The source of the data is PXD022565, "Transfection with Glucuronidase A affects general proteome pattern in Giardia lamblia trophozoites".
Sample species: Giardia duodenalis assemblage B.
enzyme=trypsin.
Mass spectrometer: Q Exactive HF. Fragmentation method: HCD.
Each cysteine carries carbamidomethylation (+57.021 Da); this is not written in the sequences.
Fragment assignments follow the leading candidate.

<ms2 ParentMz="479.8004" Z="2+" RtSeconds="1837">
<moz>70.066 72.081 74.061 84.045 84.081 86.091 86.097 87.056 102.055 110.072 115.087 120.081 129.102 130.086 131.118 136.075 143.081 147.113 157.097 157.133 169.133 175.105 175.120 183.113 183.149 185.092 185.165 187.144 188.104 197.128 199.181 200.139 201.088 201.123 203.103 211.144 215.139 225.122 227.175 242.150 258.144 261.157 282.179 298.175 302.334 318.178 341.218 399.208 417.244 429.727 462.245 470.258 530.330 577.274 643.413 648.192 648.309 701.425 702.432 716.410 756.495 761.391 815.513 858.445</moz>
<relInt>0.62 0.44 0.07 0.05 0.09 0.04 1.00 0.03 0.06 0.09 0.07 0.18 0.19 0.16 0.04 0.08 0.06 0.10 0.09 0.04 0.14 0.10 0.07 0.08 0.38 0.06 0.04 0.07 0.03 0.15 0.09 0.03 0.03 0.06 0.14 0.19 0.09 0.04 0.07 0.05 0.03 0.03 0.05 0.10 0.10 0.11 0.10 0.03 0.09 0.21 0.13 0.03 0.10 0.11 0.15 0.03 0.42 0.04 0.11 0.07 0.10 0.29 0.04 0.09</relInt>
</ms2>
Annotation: 86.097 [imm. L/I]; 72.081 [imm. V]; 129.102 [y1-H2O]; 130.086 [y1-NH3]; 643.413 [y6]; 203.103 [b2]; 318.178 [y3]; 530.330 [y5]; 147.113 [y1]; 756.495 [y7]; 175.105 [a2]; 298.175 [b3-H2O]; 84.081 [imm. K-NH3]; 417.244 [y4]; 74.061 [a1]; 185.092 [b2-H2O]; 261.157 [y2]; 87.056 [imm. N]
Interpretation: TTILLVGNK, probability 99%
PTMs: none | Matched intensity: 38% | Bonds covered: 7 of 8 | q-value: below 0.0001 | Species: Giardia duodenalis | Measured neutral mass: 957.586 Da | Stretches of unproven order: none
Further peaks fit a co-eluting peptide: VPLADTWR (2+, m/z 479.26): 175.120 [y1]; 197.128 [b2]; 462.245 [y3]; 577.274 [y4]; 648.309 [y5]; 761.391 [y6]; 858.445 [y7]